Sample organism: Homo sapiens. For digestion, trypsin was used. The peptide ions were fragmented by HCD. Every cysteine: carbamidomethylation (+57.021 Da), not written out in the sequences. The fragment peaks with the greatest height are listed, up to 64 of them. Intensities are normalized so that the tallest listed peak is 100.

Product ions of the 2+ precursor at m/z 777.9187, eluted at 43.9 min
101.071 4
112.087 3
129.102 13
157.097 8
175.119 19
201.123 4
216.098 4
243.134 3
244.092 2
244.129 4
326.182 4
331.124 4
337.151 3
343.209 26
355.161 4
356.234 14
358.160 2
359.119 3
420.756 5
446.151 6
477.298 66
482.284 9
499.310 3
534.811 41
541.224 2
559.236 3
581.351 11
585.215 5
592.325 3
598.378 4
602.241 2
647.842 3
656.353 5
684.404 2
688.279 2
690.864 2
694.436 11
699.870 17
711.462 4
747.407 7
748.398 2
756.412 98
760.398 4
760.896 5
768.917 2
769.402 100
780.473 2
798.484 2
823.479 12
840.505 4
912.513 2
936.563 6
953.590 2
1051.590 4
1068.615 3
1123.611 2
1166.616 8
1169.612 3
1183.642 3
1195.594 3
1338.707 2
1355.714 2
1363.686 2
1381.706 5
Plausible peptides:
1) [Carbamyl]-LSQDDLEIVRPAR, 0.99
Modified residues: carbamylation on the N-terminus; Molecular formula: C65H111N21O23; Monoisotopic mass: 1553.8162 Da; Cleavages seen: 11 of 12
Identified fragments:
immonium Q	101.07
immonium R-NH3	112.09
a1	129.10
b1	157.10
y1	175.12
internal SQ	216.10
internal LE	243.13
internal QD	244.09
b2	244.13
y3-NH3	326.18
internal SQD	331.12
y3	343.21
b3-NH3	355.16
y6++	356.23
internal DLE	358.16
internal QDD	359.12
y7++	420.76
internal SQDD	446.15
y8++	477.30
y4-NH3	482.28
y4	499.31
y9++	534.81
y5-NH3	581.35
b5-NH3	585.22
y10++	592.33
y5	598.38
b5	602.24
y11-NH3++	647.84
y11++	656.35
b12++	690.86
y6-NH3	694.44
y12++	699.87
y6	711.46
precursor-H2O++	768.92
precursor-NH3++	769.40
y7-NH3	823.48
y7	840.51
y8-NH3	936.56
y8	953.59
y9-NH3	1051.59
y9	1068.62
y10-NH3	1166.62
y10	1183.64
b10-NH3	1195.59
b12-NH3	1363.69
y12-NH3	1381.71